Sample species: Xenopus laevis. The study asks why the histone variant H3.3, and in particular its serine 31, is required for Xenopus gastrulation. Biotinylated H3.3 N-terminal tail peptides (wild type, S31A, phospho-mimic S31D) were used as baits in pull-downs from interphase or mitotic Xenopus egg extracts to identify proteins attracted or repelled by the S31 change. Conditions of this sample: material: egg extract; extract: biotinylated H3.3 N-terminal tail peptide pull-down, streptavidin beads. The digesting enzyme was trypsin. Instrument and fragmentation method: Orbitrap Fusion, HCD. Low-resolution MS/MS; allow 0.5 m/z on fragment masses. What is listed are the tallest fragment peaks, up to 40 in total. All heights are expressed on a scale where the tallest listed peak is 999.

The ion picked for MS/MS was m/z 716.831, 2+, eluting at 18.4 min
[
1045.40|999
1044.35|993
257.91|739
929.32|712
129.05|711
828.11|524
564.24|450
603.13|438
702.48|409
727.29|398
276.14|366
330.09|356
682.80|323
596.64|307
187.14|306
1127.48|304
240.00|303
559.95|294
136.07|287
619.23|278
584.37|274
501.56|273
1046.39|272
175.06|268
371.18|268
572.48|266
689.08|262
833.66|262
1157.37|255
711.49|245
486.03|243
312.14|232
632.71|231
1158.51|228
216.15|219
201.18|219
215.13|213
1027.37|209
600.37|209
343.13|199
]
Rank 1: SSTLDTTYSQSSR (very high)
Mods: none
Formula: C57H93N17O26
Matched intensity: 36%
Bond coverage: 6 of 12
Neutral mass: 1431.647 Da
Stretches of unproven order: S1-T3, S9-R13
Identified fragments: 564.24 = y5, 727.29 = y6 +Y, 828.11 = y7 +T, 929.32 = y8 +T, 1044.35 = y9 +D, 1157.37 = y10 +L, 276.14 = b3 +SST, 1027.37 = y9-NH3, 371.18 = b4-H2O, 486.03 = b5-H2O, 175.06 = b2 or y1, 136.07 = Y immonium, 1158.51 = y10+i